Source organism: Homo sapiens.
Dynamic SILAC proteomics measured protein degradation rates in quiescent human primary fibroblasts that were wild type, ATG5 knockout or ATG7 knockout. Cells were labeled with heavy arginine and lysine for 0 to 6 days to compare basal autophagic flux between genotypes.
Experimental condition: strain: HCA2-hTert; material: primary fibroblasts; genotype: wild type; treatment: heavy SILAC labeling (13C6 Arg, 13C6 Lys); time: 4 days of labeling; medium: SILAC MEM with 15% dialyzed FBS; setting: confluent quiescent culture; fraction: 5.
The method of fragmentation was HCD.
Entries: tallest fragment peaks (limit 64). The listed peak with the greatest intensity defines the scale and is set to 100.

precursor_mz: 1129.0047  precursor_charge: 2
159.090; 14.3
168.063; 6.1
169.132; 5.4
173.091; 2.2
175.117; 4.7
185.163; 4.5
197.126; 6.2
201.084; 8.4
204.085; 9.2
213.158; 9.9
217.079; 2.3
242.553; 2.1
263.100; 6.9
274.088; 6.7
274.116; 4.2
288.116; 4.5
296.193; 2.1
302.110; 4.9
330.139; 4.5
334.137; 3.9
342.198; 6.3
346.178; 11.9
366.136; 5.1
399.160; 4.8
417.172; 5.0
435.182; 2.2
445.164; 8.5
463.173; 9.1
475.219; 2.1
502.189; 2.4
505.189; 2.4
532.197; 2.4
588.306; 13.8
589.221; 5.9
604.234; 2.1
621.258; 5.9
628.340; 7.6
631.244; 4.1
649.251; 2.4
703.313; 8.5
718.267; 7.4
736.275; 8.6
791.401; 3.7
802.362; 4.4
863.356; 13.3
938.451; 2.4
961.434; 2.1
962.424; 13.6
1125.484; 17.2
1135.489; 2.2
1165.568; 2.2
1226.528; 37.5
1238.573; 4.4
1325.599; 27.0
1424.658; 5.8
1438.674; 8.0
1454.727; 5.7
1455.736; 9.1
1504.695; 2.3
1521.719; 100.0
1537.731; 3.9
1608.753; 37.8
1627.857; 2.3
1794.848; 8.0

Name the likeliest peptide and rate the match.
EAFDWSPVVTYVC[Carbamidomethyl]DLEGNR (99%)

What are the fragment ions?
| m/z | ion |
|---|---|
| 159.090 | W immonium |
| 169.132 | internal-PV-CO |
| 173.091 | a(2) |
| 175.117 | y(1) |
| 197.126 | internal-PV |
| 201.084 | b(2) |
| 263.100 | internal-FD |
| 274.116 | internal-WS |
| 296.193 | internal-PVV |
| 302.110 | internal-DW |
| 330.139 | b(3)-H2O |
| 334.137 | internal-AFD |
| 346.178 | y(3) |
| 435.182 | a(4) |
| 445.164 | b(4)-H2O |
| 463.173 | b(4) |
| 475.219 | y(4) |
| 588.306 | y(5) |
| 621.258 | a(5) |
| 631.244 | b(5)-H2O |
| 649.251 | b(5) |
| 718.267 | b(6)-H2O |
| 736.275 | b(6) |
| 863.356 | y(7) |
| 962.424 | y(8) |
| 1125.484 | y(9) |
| 1226.528 | y(10) |
| 1325.599 | y(11) |
| 1424.658 | y(12) |
| 1504.695 | y(13)-NH3 |
| 1521.719 | y(13) |
| 1608.753 | y(14) |

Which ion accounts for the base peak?
m/z 1521.719, ion y(13), the last 13 residues (PVVTYVCDLEGNR), charge 1+.

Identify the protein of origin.
Nicotinamide N-methyltransferase (NNMT, P40261), residues 103 to 121.